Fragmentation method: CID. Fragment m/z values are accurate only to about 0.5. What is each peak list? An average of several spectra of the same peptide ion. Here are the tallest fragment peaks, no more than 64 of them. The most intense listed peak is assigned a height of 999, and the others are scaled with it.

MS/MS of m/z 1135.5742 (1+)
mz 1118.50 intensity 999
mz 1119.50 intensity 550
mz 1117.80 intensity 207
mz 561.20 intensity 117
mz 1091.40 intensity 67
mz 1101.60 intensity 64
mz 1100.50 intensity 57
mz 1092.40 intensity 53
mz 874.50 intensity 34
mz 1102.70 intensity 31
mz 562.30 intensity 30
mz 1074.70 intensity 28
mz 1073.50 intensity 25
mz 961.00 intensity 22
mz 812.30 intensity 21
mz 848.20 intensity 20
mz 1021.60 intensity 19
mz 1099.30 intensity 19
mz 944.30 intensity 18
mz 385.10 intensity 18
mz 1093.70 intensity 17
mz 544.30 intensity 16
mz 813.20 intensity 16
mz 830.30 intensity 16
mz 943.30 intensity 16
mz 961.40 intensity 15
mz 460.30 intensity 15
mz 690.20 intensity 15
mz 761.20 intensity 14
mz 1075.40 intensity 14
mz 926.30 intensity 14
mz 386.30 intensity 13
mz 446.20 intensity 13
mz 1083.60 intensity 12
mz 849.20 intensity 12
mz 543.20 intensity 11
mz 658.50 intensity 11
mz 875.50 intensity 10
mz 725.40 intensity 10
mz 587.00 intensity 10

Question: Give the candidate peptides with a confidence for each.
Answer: NFLAETGDIR
Certainty: near certain, 99%

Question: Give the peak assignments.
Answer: y5 = 561.20 | y5 isotope = 562.30 | precursor-NH3 = 1118.50

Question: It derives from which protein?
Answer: 3-methyl-2-oxobutanoate hydroxymethyltransferase (panB, P31057), residues 232 to 241.